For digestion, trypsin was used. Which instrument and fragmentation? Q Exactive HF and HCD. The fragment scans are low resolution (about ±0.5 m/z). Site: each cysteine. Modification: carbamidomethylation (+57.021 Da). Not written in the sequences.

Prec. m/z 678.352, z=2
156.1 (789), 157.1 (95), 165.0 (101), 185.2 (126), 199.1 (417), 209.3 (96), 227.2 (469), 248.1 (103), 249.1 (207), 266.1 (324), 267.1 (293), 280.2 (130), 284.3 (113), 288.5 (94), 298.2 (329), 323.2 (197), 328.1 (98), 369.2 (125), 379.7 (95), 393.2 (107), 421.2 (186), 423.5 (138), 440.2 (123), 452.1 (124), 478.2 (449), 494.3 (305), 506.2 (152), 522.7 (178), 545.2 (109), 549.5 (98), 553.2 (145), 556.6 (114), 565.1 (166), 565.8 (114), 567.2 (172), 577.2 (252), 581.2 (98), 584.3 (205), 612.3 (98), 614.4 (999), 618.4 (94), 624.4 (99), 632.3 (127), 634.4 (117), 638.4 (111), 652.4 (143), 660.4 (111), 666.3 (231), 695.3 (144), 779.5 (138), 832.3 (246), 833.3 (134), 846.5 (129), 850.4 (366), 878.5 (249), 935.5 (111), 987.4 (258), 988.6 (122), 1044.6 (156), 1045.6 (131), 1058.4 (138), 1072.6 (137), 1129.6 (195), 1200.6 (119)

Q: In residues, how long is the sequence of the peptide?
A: Residues: 12.

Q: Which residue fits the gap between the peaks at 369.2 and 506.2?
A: The gap amounts to 137.0; the matching residue is histidine (H) at residue mass 137.1.

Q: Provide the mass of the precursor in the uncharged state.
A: 1354.689 Da, obtained as 2 × (m/z − 1.00728).

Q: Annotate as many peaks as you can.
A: {"156.1": "y1", "284.3": "y2", "421.2": "y3", "478.2": "y4", "577.2": "y5", "850.4": "y7", "987.4": "y8", "494.3": "y8^2", "1058.4": "y9", "1129.6": "y10", "227.2": "b2", "298.2": "b3", "369.2": "b4", "506.2": "b5", "666.3": "b6", "779.5": "b7", "878.5": "b8", "935.5": "b9", "1072.6": "b10", "1200.6": "b11", "266.1": "y2-H2O", "280.2": "b3-H2O", "199.1": "a2", "1044.6": "a10", "988.6": "y8+i"}

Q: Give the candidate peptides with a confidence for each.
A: LLAAHCIVGHQH
Conf.: confident
Could also be: nothing close

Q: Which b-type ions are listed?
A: b2, b3, b4, b5, b6, b7, b8, b9, b10 and b11.